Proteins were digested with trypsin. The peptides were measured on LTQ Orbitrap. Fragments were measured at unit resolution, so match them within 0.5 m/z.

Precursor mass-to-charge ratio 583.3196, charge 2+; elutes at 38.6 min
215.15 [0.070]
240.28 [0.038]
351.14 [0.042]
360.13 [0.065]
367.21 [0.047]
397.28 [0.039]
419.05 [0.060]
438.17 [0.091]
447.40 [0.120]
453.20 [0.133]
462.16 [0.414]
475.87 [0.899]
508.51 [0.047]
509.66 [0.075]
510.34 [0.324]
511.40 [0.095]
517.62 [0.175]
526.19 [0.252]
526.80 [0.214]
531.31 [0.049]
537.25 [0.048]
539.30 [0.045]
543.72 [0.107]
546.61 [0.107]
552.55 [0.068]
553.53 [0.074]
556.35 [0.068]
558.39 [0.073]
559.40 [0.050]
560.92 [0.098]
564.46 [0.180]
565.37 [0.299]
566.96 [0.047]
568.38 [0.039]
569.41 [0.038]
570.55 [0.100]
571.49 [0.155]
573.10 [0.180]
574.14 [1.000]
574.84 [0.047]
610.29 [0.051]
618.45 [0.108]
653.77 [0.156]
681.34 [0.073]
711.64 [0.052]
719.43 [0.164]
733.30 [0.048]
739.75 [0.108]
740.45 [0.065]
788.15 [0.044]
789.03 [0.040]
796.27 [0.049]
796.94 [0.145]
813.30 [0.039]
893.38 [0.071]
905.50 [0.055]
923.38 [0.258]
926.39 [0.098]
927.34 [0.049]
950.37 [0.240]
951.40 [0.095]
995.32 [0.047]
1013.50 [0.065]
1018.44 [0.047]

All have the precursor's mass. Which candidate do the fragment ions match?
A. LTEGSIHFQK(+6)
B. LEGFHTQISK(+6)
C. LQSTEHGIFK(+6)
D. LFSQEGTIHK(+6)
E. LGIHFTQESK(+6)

Option B, LEGFHTQISK(+6).

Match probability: 0.98
Matched peaks: {"215.15": "a2", "240.28": "y2", "447.40": "b4", "462.16": "y8^2+", "526.80": "y9^2+", "565.37": "y5-NH3", "574.14": "prec-H2O^2+", "719.43": "y6", "796.27": "b7-NH3", "813.30": "b7", "905.50": "y8-H2O", "923.38": "y8", "926.39": "b8", "927.34": "b8 iso1", "995.32": "b9-H2O", "1013.50": "b9"}